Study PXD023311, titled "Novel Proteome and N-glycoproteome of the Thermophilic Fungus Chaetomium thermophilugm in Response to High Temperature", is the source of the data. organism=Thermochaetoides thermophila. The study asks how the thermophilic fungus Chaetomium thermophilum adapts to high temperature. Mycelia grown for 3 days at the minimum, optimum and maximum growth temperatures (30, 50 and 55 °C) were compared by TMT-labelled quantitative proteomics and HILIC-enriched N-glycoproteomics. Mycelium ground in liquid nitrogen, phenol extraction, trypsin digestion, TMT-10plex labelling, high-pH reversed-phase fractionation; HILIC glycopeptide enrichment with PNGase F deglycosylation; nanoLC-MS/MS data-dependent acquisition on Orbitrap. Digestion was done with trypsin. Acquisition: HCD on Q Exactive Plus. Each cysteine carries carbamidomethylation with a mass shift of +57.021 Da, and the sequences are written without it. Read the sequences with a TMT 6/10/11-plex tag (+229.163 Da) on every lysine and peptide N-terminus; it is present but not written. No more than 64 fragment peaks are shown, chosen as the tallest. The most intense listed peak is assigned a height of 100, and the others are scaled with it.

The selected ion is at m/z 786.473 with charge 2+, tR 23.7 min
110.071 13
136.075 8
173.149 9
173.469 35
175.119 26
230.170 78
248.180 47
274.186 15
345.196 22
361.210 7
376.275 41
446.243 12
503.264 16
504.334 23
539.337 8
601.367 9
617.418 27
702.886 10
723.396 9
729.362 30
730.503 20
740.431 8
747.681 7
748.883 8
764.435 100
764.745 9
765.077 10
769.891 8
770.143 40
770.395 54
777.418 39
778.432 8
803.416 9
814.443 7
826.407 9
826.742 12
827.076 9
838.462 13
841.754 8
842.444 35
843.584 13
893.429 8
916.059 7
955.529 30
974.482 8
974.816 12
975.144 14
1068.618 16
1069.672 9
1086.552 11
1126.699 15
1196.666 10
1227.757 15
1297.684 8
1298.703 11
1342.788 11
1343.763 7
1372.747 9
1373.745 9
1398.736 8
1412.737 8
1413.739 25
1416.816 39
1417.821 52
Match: DTGPEIILQK (0.99)
Monoisotopic mass: 1570.9336 Da
Intensity explained: 34%
Backbone bonds with an ion: 8 of 9
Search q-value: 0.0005
Organism: Chaetomium thermophilum
Measured neutral mass: 1570.931 Da
Order not fixed by the main ion series: P4-E5
Assigned peaks: 230.170 is whole tag, 345.196 is b1, 376.275 is y1, 446.243 is b2, 503.264 is b3, 504.334 is y2, 617.418 is y3, 729.362 is b5, 730.503 is y4, 814.443 is a6, 842.444 is b6, 843.584 is y5, 955.529 is b7, 1068.618 is b8, 1069.672 is y7, 1126.699 is y8, 1196.666 is b9, 1227.757 is y9